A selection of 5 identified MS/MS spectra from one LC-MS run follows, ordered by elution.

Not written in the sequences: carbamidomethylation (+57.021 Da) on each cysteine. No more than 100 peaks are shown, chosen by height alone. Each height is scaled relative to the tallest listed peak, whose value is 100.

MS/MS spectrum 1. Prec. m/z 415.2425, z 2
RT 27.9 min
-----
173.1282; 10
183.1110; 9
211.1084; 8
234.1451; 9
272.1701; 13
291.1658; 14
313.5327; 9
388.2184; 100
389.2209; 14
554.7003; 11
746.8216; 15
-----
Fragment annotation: 388.2184 (y4) | 389.2209 (y4+i) | 291.1658 (y3) | 234.1451 (y2) | 211.1084 (b2-NH3)
Possible sequences: {"LNTIPGSK": "90%"}
Theoretical neutral mass: 828.4705 Da
Measured neutral mass: 828.470 Da
Order not fixed by the main ion series: L1-I4, S7-K8

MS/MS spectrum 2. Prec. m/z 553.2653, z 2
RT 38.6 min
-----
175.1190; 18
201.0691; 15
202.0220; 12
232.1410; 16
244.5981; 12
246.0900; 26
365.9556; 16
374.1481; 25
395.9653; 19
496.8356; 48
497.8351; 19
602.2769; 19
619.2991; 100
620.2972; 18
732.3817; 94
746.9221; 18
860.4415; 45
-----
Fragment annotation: 619.2991 (y5) | 732.3817 (y6) | 860.4415 (y7) | 246.0900 (b2) | 374.1481 (b3) | 602.2769 (y5-NH3) | 620.2972 (y5+i) | 175.1190 (y1) | 232.1410 (y2)
Possible sequences: {"MNQIQMQGR": "99%"}
Theoretical neutral mass: 1104.5168 Da
Measured neutral mass: 1104.516 Da
Order not fixed by the main ion series: M1-N2, Q5-Q7

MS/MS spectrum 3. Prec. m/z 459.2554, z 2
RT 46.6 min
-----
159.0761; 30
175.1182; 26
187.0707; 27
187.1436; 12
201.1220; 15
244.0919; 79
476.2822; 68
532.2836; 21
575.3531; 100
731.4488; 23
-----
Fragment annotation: 575.3531 (y5) | 244.0919 (b3) | 476.2822 (y4) | 159.0761 (a2) | 187.0707 (b2) | 175.1182 (y1) | 201.1220 (int VT)
Possible sequences: {"DAGVVTISR": "99%"}
Theoretical neutral mass: 916.4978 Da
Measured neutral mass: 916.496 Da
Order not fixed by the main ion series: D1-A2, T6-S8

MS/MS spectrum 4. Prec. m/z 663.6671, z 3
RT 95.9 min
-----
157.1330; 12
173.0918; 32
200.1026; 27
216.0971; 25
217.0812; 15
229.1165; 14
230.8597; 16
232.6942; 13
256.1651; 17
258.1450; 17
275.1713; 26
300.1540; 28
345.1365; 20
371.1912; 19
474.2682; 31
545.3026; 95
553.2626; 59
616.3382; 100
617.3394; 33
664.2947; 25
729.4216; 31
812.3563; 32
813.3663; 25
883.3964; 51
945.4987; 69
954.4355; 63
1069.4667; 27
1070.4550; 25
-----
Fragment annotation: 616.3382 (y6) | 545.3026 (y5) | 945.4987 (y9) | 617.3394 (y6+i) | 173.0918 (b2) | 474.2682 (y4) | 729.4216 (y7) | 200.1026 (int QA) | 275.1713 (y2) | 216.0971 (int SQ) | 258.1450 (y2-NH3) | 256.1651 (int LAA) | 217.0812 (int SE)
Possible sequences: {"TATENLSQAQSELAAAQQK": "90%"}
Theoretical neutral mass: 1987.9811 Da
Measured neutral mass: 1987.979 Da
Order not fixed by the main ion series: T1-A2, T3-Q10, S11-E12, A16-Q17, Q18-K19

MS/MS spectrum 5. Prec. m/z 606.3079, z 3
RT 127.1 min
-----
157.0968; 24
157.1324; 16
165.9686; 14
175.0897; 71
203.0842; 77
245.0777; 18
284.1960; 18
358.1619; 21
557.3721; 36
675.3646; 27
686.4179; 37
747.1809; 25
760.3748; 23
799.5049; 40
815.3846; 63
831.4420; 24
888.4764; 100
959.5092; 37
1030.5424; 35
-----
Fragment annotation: 888.4764 (y9) | 203.0842 (b2) | 175.0897 (a2) | 959.5092 (y10) | 1030.5424 (y11) | 675.3646 (y6) | 831.4420 (y8) | 157.0968 (int GV) | 358.1619 (int IDE) | 245.0777 (int DE)
Possible sequences: {"MAIDEINAAGGVEVDGKK": "90%"}
Theoretical neutral mass: 1815.9037 Da
Measured neutral mass: 1815.902 Da
Order not fixed by the main ion series: M1-A2, I3-N7, G11-V12, E13-K18

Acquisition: Recorded for this sample: organism: Synechococcus sp; material: cells; medium: Aquil synthetic seawater. Proteolysis: trypsin. Data acquired on Q Exactive.